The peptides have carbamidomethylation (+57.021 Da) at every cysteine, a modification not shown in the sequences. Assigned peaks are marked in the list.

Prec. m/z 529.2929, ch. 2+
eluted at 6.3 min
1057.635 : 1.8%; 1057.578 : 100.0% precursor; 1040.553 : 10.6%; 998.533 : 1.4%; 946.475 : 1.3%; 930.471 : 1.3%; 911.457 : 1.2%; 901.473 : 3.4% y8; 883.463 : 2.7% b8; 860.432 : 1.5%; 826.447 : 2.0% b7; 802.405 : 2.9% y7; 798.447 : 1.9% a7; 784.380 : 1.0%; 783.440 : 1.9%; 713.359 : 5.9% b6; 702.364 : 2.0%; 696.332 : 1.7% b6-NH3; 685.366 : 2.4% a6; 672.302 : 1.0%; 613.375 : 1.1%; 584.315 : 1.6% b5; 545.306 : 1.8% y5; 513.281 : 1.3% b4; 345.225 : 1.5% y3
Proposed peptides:
- RVQEAEIGR (prob. 99%)
Mods: none; Chemical formula: C43H76N16O15; Backbone bonds with an ion: 7 of 8; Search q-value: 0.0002; Order taken from the database: Q3-E4

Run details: The sample was prepared from Adineta vaga. The sample: material: whole animal soluble protein extract. Protein digestion was performed with trypsin. Acquired on timsTOF Pro.